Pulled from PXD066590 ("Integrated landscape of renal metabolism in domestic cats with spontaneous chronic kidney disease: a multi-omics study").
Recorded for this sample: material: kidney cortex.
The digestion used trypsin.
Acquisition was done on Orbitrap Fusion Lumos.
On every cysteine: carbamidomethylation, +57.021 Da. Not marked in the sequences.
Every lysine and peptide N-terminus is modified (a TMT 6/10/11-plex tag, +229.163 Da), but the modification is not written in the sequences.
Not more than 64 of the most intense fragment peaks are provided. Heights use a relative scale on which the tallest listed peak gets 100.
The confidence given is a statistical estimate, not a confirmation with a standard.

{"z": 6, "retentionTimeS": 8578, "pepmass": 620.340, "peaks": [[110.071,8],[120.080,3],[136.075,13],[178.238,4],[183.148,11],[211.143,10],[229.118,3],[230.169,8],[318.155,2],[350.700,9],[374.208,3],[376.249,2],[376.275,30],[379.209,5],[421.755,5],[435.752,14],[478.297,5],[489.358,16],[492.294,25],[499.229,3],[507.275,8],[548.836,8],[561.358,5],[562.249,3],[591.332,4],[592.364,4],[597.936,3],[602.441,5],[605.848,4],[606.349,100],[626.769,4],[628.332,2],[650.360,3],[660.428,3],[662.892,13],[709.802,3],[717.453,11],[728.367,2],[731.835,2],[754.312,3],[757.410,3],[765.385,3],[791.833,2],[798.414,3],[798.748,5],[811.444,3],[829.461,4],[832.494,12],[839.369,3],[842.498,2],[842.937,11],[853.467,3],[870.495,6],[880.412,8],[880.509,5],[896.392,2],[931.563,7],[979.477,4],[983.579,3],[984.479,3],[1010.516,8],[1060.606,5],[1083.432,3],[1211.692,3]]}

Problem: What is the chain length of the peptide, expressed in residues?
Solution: 28 amino acid residues.

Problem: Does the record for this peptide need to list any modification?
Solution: No reportable modification.

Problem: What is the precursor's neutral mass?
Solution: 3715.996 Da, the result of (m/z minus 1.00728) times 6.

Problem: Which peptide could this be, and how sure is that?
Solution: RAQDGIILDLPLYPTHPQDFHEVDDLIK [very strong]

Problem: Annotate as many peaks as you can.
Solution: 606.349 -> b9++, 376.275 -> y1+, 492.294 -> b7++, 489.358 -> y2+, 435.752 -> b6++, 662.892 -> b10++, 136.075 -> Imm-Y, 832.494 -> y5+, 842.937 -> y12++, 183.148 -> int(LP-CO), 211.143 -> int(LP), 350.700 -> b4++, 548.836 -> b8++, 1010.516 -> y15++, 110.071 -> Imm-H, 230.169 -> tag ion, 931.563 -> y6+, 870.495 -> b6+, 379.209 -> b5++, 602.441 -> y3+, 798.748 -> y18+++ isotope, 1060.606 -> y7+, 754.312 -> int(PQDFHE), 120.080 -> Imm-F, 229.118 -> int(LD), 983.579 -> b7+, 374.208 -> int(PLY), 1211.692 -> b9+, 757.410 -> b5+, 853.467 -> b6-NH3+, 499.229 -> int(YPTH), 798.414 -> y18+++, 842.498 -> a6+, 728.367 -> y16+++
Probably co-isolated: FIAVGYVDDTQFVR (3+), giving 561.358 -> b3+, 650.360 -> y5+, 660.428 -> b4+, 765.385 -> y6+, 880.412 -> y7+, 880.509 -> b6+, 979.477 -> y8+